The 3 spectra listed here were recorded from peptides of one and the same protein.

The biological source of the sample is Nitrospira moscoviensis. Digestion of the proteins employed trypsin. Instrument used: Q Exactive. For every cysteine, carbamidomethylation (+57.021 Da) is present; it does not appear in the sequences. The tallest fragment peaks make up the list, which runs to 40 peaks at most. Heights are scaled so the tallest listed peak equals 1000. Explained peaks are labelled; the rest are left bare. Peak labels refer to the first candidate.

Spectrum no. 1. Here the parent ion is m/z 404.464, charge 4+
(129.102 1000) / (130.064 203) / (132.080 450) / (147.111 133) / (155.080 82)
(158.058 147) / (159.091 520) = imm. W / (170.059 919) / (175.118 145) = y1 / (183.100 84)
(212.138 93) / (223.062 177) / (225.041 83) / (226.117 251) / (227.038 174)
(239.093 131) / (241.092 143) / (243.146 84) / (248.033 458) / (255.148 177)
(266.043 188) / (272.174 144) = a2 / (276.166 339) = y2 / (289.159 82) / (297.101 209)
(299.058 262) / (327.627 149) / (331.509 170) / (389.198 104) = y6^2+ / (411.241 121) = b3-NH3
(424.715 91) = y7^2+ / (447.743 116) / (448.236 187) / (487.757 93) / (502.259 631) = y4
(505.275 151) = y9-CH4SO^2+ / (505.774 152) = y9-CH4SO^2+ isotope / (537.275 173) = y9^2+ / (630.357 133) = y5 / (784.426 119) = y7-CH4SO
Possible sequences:
1) WIKNPQAM[Oxidation]KPETR | 0.99

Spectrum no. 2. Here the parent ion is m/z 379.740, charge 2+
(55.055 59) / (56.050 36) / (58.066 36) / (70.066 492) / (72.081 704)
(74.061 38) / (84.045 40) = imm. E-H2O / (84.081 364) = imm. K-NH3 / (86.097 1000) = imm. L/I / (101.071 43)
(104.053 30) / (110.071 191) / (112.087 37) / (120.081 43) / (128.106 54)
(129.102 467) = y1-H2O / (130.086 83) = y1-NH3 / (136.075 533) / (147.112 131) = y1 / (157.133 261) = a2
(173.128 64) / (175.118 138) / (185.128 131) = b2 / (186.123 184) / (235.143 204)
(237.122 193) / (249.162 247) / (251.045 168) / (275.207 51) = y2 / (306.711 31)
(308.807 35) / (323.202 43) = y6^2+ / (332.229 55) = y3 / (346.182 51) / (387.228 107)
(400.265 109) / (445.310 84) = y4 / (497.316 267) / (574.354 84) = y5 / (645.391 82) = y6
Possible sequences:
1) LAELGKK | 0.99

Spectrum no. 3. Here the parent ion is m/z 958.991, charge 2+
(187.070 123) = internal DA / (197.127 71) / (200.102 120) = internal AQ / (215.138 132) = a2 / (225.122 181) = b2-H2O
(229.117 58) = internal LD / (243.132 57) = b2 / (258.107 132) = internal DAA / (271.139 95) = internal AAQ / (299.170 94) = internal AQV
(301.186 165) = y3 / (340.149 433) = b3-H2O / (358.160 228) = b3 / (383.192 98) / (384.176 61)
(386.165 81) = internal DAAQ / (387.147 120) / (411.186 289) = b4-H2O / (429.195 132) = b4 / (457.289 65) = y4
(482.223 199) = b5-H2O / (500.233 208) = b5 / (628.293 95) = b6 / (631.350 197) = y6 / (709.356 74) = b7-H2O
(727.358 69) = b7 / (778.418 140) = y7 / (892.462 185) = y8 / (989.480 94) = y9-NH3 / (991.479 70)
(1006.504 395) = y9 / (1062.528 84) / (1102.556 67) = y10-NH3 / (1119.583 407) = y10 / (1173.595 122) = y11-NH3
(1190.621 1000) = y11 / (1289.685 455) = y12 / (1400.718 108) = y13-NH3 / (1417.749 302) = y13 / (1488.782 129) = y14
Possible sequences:
1) ELDAAQVALNNFSSRPGK | 0.99

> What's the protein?
Putative dihem cytochrome c (NITMOv2_0741, A0A0K2G990).

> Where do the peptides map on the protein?
ELDAAQVALNNFSSRPGK (203-220), LAELGKK (239-245), WIKNPQAMKPETR (285-297).

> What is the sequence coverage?
In residues: 38 of 333, or 11%.